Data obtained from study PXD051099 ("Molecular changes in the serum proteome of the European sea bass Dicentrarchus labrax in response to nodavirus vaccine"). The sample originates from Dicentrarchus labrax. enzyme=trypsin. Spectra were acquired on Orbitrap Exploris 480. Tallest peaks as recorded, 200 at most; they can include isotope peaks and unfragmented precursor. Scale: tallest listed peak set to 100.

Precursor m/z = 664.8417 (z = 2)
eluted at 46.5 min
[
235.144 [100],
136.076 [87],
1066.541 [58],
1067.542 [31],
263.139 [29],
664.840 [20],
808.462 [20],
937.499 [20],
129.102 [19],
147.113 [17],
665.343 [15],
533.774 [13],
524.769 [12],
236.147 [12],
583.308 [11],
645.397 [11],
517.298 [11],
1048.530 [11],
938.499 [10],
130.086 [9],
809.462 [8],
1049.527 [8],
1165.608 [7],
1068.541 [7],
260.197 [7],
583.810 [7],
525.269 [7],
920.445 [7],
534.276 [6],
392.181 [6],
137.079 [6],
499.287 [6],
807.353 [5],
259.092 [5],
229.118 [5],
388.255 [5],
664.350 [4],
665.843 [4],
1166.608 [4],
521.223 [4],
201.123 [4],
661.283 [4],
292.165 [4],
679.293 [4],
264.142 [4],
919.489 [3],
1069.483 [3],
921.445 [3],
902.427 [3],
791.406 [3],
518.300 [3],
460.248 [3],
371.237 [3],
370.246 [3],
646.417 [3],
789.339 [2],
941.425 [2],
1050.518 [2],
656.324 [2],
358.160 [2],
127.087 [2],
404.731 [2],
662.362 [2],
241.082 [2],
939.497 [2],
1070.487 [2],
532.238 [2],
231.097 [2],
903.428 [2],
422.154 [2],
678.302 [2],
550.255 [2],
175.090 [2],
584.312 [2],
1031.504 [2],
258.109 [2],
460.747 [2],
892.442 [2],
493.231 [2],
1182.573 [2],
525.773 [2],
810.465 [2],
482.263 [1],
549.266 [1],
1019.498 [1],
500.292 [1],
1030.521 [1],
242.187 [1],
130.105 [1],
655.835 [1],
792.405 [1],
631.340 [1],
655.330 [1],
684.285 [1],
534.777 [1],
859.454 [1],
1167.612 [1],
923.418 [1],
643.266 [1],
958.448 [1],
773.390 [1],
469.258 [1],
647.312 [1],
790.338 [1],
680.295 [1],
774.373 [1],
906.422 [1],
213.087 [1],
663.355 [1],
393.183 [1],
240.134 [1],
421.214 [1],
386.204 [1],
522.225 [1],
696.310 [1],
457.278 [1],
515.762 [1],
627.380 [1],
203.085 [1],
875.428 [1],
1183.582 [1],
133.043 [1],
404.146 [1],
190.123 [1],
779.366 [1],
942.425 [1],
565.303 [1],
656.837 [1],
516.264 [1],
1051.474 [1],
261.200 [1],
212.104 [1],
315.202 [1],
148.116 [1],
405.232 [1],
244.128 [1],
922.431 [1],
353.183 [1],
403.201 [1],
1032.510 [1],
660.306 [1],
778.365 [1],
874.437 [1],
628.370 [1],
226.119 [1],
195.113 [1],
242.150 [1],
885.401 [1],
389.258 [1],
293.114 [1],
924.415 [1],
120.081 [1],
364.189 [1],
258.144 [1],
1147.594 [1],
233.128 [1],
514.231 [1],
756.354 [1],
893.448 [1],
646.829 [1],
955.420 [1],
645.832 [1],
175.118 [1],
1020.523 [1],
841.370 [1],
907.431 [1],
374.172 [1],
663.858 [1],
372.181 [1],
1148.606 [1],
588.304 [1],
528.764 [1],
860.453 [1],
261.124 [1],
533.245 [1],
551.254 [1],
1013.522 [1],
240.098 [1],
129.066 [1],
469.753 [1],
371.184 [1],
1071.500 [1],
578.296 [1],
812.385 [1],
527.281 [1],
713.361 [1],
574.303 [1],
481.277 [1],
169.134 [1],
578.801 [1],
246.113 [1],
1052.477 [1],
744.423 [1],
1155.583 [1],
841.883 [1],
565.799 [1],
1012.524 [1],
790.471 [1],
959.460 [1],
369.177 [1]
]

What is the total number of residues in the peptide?
Residue count: 10.

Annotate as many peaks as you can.
y1 +K 147.113
y2 +L 260.197
y3 +Q 388.255
y4 +E 517.298
y5 +K 645.397
y6 +Y 808.462
y6²⁺ 404.731
y7 +E 937.499
y8 +E 1066.541
y8²⁺ 533.774
y9 +V 1165.608
y9²⁺ 583.308
b2 +YV 263.139
b3 +E 392.181
b4 +E 521.223
b5 +Y 684.285
b6 +K 812.385
b7 +E 941.425
b8 +Q 1069.483
b9 +L 1182.573
y1-H2O 129.102
y1-NH3 130.086
y2-H2O 242.187
y3-H2O 370.246
y4-H2O 499.287
y5-H2O 627.380
y5-NH3 628.370
y7-H2O 919.489
y7-H2O²⁺ 460.248
y8-H2O 1048.530
y8-H2O²⁺ 524.769
y9-H2O 1147.594
y9-H2O²⁺ 574.303
b3-H2O 374.172
b7-H2O 923.418
b8-H2O 1051.474
a2 235.144
a3 364.189
a4 493.231
precursor-H2O²⁺ 655.835
precursor-NH3²⁺ 656.324
precursor²⁺ 664.840
int VE-CO 201.123
int VE 229.118
int EE-CO 231.097
int EQ-H2O 240.098
int KE-H2O 240.134
int EE-H2O 241.082
int QL 242.150
int EQ 258.109
int KE 258.144
int EE 259.092
int YK 292.165
int EY 293.114
int VEE 358.160
int KEQ 386.204
int EEY-H2O 404.146
int EEY 422.154
int YKEQ 549.266
int EEYK 550.255
Imm-Y 136.076
y1-H2O iso1 130.105
Imm-Y iso1 137.079
y1 iso1 148.116
a2 iso1 236.147
y2 iso1 261.200
b2 iso1 264.142
y3 iso1 389.258
b3 iso1 393.183
y6²⁺ iso1 405.232
y7-H2O²⁺ iso1 460.747
y4-H2O iso1 500.292
y4 iso1 518.300
b4 iso1 522.225
y8-H2O²⁺ iso1 525.269
y8-H2O²⁺ iso2 525.773
y8²⁺ iso1 534.276
y8²⁺ iso2 534.777
int EEYK iso1 551.254
y9²⁺ iso1 583.810
y9²⁺ iso2 584.312
precursor²⁺ iso1 665.343
precursor²⁺ iso2 665.843
y6 iso1 809.462
y6 iso2 810.465
b7-H2O iso1 924.415
y7 iso1 938.499
y7 iso2 939.497
b7 iso1 942.425
y8-H2O iso1 1049.527
b8-H2O iso1 1052.477
y8 iso1 1067.542
y8 iso2 1068.541
b8 iso1 1070.487
b8 iso2 1071.500
y9-H2O iso1 1148.606
y9 iso1 1166.608
y9 iso2 1167.612
b9 iso1 1183.582

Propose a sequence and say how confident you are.
YVEEYKEQLK
How sure: very high, 99%